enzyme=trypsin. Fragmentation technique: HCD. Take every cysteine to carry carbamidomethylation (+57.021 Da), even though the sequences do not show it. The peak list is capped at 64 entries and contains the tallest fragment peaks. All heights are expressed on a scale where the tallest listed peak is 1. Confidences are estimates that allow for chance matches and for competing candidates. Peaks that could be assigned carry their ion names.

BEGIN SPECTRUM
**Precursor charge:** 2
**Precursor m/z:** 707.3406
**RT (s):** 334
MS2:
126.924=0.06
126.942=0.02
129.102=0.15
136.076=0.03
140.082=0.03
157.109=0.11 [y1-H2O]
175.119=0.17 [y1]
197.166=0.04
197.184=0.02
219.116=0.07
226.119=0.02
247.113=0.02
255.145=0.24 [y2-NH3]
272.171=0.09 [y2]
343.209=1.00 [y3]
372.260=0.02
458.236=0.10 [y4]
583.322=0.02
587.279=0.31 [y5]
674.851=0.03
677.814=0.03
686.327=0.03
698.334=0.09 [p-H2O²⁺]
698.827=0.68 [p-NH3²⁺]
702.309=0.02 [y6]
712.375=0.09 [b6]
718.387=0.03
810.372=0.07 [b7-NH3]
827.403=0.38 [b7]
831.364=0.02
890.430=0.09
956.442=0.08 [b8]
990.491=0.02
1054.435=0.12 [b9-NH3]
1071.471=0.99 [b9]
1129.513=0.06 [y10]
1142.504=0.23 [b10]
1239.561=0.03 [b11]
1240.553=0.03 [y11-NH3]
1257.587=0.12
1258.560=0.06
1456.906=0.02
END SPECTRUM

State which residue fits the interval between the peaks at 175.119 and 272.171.
They sit 97.052 apart, and that matches proline (P) (residue mass 97.053).

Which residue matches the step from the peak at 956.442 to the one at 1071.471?
Spacing 115.029 -> aspartate (D), residue mass 115.027.

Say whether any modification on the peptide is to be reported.
No modifications to list.

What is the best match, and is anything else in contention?
RQALNEDEDAPR
Assignment confidence: 99%

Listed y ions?
y1, y2, y3, y4, y5, y6 and y10.

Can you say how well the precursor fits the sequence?
Error +1.6 ppm vs. calculated m/z 707.3395.

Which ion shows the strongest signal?
The peak at m/z 343.209 belongs to y3, i.e. the last 3 residues (APR), charge 1+.

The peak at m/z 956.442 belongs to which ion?
That peak, m/z 956.442, is b8: the first 8 residues (RQALNEDE), charge 1+.